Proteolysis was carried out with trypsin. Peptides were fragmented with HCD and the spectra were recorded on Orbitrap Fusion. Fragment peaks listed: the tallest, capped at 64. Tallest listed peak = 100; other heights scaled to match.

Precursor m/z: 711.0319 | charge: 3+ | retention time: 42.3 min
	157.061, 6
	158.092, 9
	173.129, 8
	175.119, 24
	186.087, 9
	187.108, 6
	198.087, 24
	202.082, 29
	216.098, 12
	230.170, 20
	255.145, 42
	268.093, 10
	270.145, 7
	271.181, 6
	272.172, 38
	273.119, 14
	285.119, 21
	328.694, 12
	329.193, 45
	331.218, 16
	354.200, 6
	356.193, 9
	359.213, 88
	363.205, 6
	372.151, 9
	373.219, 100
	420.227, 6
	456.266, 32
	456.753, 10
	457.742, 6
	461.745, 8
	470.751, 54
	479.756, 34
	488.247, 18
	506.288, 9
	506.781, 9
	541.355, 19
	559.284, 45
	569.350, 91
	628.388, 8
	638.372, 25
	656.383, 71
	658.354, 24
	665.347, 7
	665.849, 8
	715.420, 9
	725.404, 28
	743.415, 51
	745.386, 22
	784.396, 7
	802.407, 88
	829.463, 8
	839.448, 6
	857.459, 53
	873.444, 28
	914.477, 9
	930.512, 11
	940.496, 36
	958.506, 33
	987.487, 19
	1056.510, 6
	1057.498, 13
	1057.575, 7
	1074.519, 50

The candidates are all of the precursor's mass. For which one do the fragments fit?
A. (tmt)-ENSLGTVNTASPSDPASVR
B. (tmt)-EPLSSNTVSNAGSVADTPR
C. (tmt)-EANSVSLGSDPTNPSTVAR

(tmt)-EPLSSNTVSNAGSVADTPR (B). Matched b and y fragment ions: 3 for A, 19 for B and 3 for C.

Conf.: 99%
Matched peaks: y1 +R at 175.119, y2 +P at 272.172, y3 +T at 373.219, y4 +D at 488.247, y5 +A at 559.284, y6 +V at 658.354, y7 +S at 745.386, y8 +G at 802.407, y9 +A at 873.444, y10 +N at 987.487, y11 +S at 1074.519, b1 +(tmt)-E at 359.213, b2 +P at 456.266, b3 +L at 569.350, b4 +S at 656.383, b5 +S at 743.415, b6 +N at 857.459, b7 +T at 958.506, b8 +V at 1057.575, y1-NH3 at 158.092, y2-NH3 at 255.145, y3-NH3 at 356.193, y8-H2O at 784.396, y11-H2O at 1056.510, y11-NH3 at 1057.498, b4-H2O at 638.372, b5-H2O at 725.404, b6-H2O at 839.448, b7-H2O at 940.496, a1 at 331.218, a3 at 541.355, a4 at 628.388, a5 at 715.420, a6 at 829.463, a7 at 930.512, NA internal at 186.087, VS internal at 187.108, NT-H2O internal at 198.087, SN internal at 202.082, NT internal at 216.098, SNA internal at 273.119, whole tag at 230.170